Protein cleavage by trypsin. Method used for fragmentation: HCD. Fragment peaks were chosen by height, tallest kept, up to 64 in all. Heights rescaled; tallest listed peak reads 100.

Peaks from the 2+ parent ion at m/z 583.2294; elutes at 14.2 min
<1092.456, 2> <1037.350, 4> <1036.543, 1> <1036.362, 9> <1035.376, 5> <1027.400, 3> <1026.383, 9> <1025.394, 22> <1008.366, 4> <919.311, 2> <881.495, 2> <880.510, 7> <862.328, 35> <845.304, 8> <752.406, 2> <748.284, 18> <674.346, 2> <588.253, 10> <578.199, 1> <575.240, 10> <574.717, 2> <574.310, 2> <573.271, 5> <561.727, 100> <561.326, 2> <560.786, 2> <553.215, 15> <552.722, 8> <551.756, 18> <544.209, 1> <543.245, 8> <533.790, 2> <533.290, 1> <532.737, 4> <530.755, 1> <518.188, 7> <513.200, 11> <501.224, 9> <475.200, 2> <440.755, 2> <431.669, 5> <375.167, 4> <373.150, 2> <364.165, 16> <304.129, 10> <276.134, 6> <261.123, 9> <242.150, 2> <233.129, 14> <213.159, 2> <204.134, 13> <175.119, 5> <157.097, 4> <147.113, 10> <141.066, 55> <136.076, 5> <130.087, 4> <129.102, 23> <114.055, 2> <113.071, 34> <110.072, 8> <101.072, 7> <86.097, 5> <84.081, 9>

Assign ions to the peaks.
147.113,y1 +K
204.134,y2 +G
364.165,y3 +C(cam)
501.224,y4 +H
588.253,y5 +S
748.284,y6 +C(cam)
862.328,y7 +N
431.669,y7 2+
1025.394,y8 +Y
513.200,y8 2+
141.066,b1 +(carb)-P
304.129,b2 +Y
578.199,b4 +NC(cam)
129.102,y1-H2O
130.087,y1-NH3
845.304,y7-NH3
1008.366,y8-NH3
113.071,a1
276.134,a2
574.717,precursor-NH3 2+
84.081,imm(K-NH3)
110.072,imm(H)
136.076,imm(Y)

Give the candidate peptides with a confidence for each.
(carb)-PYNC(cam)SHC(cam)GK (prob. 99%)

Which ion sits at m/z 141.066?
m/z: 141.066 | Ion: b1 | Description: the first residue (P), charge 1+

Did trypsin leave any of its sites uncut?
There are none.

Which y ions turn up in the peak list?
y1, y2, y3, y4, y5, y6, y7 and y8.

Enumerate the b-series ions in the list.
b1, b2 and b4.